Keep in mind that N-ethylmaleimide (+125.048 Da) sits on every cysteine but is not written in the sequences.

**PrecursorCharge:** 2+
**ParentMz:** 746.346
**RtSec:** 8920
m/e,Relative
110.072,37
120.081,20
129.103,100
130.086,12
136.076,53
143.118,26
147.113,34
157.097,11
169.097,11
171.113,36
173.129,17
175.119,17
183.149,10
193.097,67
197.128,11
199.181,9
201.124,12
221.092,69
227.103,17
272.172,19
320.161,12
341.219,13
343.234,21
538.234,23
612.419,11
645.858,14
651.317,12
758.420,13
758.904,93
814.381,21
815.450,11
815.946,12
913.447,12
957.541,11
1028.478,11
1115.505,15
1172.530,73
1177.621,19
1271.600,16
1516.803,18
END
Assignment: GYVGSDVYLCYK, near certain, 99%
Modified residues: only the fixed ones; Matched intensity: 53%; Bonds covered: 9 of 11; Protein match: DENN domain-containing protein Crag (Crag, Q9W3D3); Measured neutral mass: 1490.677 Da; Order not shown by the fragments: G1-Y2, C10-Y11
Peak assignments:
- 147.113: y1 +K
- 538.234: y3 +CY
- 651.317: y4 +L
- 814.381: y5 +Y
- 913.447: y6 +V
- 1028.478: y7 +D
- 1115.505: y8 +S
- 1172.530: y9 +G
- 1271.600: y10 +V
- 221.092: b2 +GY
- 320.161: b3 +V
- 129.103: y1-H2O
- 130.086: y1-NH3
- 193.097: a2
- 157.097: int(VG)
- 136.076: imm. Y

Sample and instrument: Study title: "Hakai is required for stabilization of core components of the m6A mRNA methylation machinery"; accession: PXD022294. The sample analysed here came from Drosophila melanogaster. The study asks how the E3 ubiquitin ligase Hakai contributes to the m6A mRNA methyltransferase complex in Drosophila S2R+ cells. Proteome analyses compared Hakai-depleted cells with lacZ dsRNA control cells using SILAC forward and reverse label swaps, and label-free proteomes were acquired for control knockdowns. The sample: strain: S2R+; material: cells; genotype: control knockdown (lacZ dsRNA). Digestion was done with trypsin. Spectra were recorded on Q Exactive Plus using HCD fragmentation.